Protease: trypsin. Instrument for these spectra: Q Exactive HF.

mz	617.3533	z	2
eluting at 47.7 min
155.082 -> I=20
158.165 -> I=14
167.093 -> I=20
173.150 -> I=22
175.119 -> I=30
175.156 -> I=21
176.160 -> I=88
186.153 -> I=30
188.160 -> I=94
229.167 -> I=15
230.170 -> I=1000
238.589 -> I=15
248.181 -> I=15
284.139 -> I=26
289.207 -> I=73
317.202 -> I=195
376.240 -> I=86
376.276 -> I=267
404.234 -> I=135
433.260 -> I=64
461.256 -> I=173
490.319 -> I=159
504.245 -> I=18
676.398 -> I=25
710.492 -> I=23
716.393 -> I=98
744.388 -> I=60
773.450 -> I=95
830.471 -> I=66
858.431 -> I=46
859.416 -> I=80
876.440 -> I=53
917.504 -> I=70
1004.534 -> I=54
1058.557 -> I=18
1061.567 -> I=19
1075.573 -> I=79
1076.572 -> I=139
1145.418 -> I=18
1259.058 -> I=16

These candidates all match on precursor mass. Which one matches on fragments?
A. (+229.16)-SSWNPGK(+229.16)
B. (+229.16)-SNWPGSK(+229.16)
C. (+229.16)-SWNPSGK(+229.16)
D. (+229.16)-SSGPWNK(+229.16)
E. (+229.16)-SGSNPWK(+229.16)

Candidate D. Matched fragment ions of the b and y series: 6 for A, 4 for B, 4 for C, 11 for D and 6 for E.

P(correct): 0.99
Peaks accounted for:
  155.082 internal GP
  230.170 cleaved tag
  284.139 internal PW
  289.207 a1
  317.202 b1
  376.240 a2
  376.276 y1
  404.234 b2
  433.260 a3
  461.256 b3
  490.319 y2
  676.398 y3
  716.393 a5
  744.388 b5
  773.450 y4
  830.471 y5
  858.431 b6
  917.504 y6